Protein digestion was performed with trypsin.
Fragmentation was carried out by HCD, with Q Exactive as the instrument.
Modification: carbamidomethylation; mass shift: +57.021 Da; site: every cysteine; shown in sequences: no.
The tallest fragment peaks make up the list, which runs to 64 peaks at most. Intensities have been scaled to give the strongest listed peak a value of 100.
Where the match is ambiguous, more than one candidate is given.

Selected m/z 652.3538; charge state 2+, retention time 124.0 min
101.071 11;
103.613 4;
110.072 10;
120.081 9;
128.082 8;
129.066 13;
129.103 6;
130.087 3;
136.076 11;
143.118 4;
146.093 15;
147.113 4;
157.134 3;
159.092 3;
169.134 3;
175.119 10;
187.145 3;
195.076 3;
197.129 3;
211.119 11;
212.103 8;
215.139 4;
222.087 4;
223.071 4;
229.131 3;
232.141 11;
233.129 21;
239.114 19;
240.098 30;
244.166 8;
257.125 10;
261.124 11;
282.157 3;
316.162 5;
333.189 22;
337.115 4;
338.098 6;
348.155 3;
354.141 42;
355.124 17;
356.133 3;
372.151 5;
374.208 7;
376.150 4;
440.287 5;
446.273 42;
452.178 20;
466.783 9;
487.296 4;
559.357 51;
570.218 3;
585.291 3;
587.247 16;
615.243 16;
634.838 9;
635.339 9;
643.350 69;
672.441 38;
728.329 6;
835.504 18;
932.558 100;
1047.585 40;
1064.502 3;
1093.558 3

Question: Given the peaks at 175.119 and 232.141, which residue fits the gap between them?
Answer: The residue matching the gap of 57.022 is glycine (G), residue mass 57.021.

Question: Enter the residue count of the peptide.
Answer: It contains 11 residues.

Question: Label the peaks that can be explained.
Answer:
101.07	a1
136.08	imm. Y
175.12	y1
187.15	internal LT-CO
197.13	internal LT-H2O
215.14	internal LT
229.13	a2
232.14	y2
233.13	internal PY-CO
239.11	b2-H2O
240.10	b2-NH3
257.13	b2
261.12	internal PY
316.16	y3-NH3
333.19	y3
354.14	b3-H2O
355.12	b3-NH3
372.15	b3
374.21	internal PYL
376.15	internal DPY
446.27	y4
452.18	b4-NH3
466.78	y8++
487.30	internal PYLL
559.36	y5
615.24	b5-NH3
643.35	p-H2O++
672.44	y6
728.33	b6-NH3
835.50	y7
932.56	y8
1047.59	y9

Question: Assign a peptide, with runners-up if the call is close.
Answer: {"QQDPYLLLTGR": 0.99}